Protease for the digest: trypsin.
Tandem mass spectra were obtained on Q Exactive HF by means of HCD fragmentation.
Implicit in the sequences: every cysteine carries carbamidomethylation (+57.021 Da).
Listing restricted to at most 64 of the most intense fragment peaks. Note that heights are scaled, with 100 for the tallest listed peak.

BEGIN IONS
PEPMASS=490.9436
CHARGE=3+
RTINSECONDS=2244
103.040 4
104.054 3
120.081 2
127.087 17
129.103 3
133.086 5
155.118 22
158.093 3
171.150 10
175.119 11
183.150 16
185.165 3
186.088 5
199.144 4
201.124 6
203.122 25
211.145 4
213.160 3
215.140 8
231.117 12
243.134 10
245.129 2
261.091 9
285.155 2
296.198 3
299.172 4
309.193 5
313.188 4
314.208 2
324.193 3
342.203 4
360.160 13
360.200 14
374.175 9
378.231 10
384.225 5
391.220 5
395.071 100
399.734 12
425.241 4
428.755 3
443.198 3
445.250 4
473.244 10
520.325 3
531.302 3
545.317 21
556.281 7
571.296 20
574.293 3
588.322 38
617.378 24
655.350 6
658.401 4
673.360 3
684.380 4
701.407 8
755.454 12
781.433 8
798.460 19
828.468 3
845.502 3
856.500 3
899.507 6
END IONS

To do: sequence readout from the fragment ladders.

Neutral mass 1469.809 Da (precursor m/z 490.9436, 3+).

y series, reading in from the C-terminus, initial value water plus a proton (19.018):
y1 175.119: +156.101 = R
y3 360.200: +185.081 = a gap (could be A + N, or G + Q, in either order)
y4 531.302: +171.102 = K(+43.01)
y5 588.322: +57.020 = G
y6 701.407: +113.085 = L/I
y7 798.460: +97.053 = P
y8 899.507: +101.047 = T
What remains between the final y ion and the whole peptide (MH+)? 571.31 = an open gap

We read the b series from the N-terminus, starting from a proton (1.007):
b2 231.117: +230.110 = a gap (could be E + T, or M + V, in either order)
b3 360.160: +129.043 = E
b4 473.244: +113.084 = L/I
b6 673.360: +200.116 = a gap (could be L/I + S, or T + V, in either order)

The complement of y 899.507 lies 99.07 from b 473.244: V

Together the steps give <230.110>ELVTPLGK[Carbamyl]<185.081>R, with each open stretch written as its mass. Leu and Ile weigh the same, so both are written L.

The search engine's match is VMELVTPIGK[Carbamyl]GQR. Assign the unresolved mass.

VM weighs 230.109, for the gap of 230.110.
GQ weighs 185.080, for the gap of 185.081.
Total: 1469.802 Da calculated, 1469.809 Da from the precursor.

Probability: 90%
What each peak is:
104.054	imm. M
158.093	y1-17
175.119	y1
203.122	a2
231.117	b2
296.198	internal-LVT-18
314.208	internal-LVT
324.193	internal-ELV-18
342.203	internal-ELV
360.160	b3
360.200	y3
374.175	internal-MEL
391.220	y7-17^2
399.734	y7^2
445.250	a4
473.244	b4
531.302	y4
571.296	y5-17
588.322	y5
655.350	b6-18
673.360	b6
684.380	y6-17
701.407	y6
781.433	y7-17
798.460	y7
899.507	y8